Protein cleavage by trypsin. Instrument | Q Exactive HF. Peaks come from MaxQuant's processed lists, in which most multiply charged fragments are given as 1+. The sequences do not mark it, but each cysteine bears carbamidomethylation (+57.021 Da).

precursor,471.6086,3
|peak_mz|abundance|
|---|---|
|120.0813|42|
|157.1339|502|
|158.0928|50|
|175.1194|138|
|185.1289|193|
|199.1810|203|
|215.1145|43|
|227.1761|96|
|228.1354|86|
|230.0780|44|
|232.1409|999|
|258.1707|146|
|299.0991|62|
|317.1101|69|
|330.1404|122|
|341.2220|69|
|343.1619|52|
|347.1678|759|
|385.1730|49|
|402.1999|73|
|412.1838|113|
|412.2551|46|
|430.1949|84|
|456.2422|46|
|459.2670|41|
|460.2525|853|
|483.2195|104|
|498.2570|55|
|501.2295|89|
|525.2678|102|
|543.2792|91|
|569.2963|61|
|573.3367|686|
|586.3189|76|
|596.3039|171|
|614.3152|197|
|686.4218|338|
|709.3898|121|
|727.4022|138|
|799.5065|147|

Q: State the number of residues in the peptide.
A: 14 residues.

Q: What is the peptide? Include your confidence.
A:
  ALSDGGLLILLN[Deamidated]GR | secure, 99%

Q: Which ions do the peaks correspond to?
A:
a2 157.1339
y1-17 158.0928
y1 175.1194
b2 185.1289
int LL-28 199.1810
y2-17 215.1145
int LL 227.1761
int GGL 228.1354
int DGG 230.0780
y2 232.1409
int SDGG 317.1101
y3-17 330.1404
int GGLL 341.2220
int DGGL 343.1619
y3 347.1678
y4 460.2525
b6-18 483.2195
b6 501.2295
y5 573.3367
a7 586.3189
b7-18 596.3039
b7 614.3152
y6 686.4218
b8-18 709.3898
b8 727.4022
y7 799.5065